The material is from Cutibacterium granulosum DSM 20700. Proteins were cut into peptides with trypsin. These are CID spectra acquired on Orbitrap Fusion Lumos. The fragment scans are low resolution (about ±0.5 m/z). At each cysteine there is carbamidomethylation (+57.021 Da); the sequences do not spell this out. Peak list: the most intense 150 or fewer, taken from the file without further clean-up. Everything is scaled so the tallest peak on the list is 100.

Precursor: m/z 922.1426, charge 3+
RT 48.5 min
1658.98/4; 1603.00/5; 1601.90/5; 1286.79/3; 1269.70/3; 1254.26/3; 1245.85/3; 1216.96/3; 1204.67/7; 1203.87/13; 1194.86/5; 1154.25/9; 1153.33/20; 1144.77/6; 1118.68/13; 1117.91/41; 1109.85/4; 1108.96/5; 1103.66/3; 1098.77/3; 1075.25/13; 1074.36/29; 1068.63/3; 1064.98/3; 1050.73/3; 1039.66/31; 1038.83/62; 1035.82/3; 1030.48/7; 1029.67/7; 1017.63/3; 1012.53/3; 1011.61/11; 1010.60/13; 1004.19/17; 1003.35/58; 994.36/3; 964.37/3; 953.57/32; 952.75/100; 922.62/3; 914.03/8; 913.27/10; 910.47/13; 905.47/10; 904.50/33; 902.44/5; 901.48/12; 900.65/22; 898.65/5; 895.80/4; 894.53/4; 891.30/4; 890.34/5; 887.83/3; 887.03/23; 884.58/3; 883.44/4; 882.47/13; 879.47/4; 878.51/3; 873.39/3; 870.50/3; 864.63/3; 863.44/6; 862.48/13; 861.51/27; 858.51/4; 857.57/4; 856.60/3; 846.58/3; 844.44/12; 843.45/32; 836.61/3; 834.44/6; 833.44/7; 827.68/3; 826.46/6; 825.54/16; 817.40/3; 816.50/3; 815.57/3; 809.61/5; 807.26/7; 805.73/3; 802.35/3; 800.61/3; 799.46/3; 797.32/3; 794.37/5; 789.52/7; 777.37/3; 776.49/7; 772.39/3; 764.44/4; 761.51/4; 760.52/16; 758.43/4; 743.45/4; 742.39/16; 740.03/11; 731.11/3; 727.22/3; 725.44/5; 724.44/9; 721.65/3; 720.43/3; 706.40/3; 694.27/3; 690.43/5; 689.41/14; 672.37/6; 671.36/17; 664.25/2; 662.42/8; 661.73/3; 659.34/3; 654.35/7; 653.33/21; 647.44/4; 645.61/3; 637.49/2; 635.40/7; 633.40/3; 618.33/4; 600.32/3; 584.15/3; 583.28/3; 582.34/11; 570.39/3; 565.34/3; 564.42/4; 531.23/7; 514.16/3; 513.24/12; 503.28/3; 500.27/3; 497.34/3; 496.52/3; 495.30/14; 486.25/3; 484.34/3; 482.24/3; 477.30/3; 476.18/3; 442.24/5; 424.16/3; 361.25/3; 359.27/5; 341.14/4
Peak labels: 361.25 = y3; 870.50 = y7; 740.03 = y14++; 952.75 = y19++; 1003.35 = y20++; 1038.83 = y21++; 1074.36 = y22++; 1117.91 = y23++; 1153.33 = y24++; 1203.87 = y25++; 359.27 = b4; 618.33 = b7; 689.41 = b8; 760.52 = b9; 861.51 = b10; 513.24 = b6-H2O; 671.36 = b8-H2O; 742.39 = b9-H2O; 843.45 = b10-H2O; 900.65 = b11-H2O; 514.16 = b6-H2O isotope; 690.43 = b8 isotope; 743.45 = b9-H2O isotope; 761.51 = b9 isotope; 844.44 = b10-H2O isotope; 862.48 = b10 isotope; 901.48 = b11-H2O isotope
Proposed peptides:
1. SGLTTASAATGPTAVGVGPAARPWPEDAR 0.90
Modifications: none | Elemental formula: C119H190N36O40 | Monoisotopic mass: 2763.3940 Da | Precursor mass error: +4.3 ppm | Backbone bonds with an ion: 10 of 28 | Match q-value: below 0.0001 | Protein match: RNA methyltransferase, TrmH family protein (H641_04558, U1FBN5) | Protein's organism: Cutibacterium granulosum